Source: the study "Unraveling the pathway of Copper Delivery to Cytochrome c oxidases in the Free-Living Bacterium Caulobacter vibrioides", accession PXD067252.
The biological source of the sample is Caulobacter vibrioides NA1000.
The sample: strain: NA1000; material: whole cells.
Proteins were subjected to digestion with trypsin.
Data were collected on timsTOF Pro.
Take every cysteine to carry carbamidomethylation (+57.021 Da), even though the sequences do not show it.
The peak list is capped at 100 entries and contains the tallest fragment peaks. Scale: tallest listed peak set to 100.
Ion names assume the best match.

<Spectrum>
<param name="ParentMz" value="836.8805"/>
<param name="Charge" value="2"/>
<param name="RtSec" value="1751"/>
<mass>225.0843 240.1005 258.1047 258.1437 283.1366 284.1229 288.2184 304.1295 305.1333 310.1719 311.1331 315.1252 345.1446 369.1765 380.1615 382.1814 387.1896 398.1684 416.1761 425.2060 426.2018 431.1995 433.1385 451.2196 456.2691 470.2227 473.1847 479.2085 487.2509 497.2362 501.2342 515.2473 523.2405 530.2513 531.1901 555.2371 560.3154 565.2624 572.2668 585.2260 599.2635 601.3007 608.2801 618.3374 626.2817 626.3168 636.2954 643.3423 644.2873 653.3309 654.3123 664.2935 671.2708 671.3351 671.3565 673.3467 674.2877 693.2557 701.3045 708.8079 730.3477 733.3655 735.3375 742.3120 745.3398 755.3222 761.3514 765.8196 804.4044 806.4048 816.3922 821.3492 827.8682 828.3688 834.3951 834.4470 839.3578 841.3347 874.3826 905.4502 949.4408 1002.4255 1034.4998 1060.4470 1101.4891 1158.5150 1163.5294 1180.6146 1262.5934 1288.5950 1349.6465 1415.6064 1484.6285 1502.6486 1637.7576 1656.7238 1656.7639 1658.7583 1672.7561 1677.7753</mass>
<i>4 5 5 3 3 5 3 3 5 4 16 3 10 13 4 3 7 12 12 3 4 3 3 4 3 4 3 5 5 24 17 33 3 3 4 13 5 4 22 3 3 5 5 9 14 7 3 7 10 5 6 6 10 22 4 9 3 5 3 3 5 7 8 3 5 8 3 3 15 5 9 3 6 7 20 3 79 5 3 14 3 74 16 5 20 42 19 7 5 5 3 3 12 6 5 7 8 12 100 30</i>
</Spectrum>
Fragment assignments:
b3 258.1437
int(PAD) 284.1229
y2 310.1719
b4-H2O 369.1765
b4 387.1896
int(ASEQ) 416.1761
y3 425.2060
int(ADMD) 433.1385
a5 487.2509
b5-H2O 497.2362
b5 515.2473
b6-NH3 555.2371
b6 572.2668
a7 643.3423
b7-H2O 653.3309
b7-NH3 654.3123
y5 671.2708
b7 671.3351
int(PADMDY) 693.2557
y6 742.3120
a8 806.4048
b8-H2O 816.3922
y7-H2O 821.3492
parent-H2O++ 827.8682
parent-NH3++ 828.3688
b8 834.3951
y7 839.3578
y8 1002.4255
y9 1101.4891
y10 1158.5150
y12 1415.6064
y13-H2O 1484.6285
y13 1502.6486
parent 1672.7561
Possible sequences:
  VASEQGVYPADMDYK	near certain, 99%
Chemical formula: C73H109N17O26S | Intensity explained: 58% | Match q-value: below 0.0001 | Organism: Caulobacter vibrioides | Neutral mass: 1671.746 Da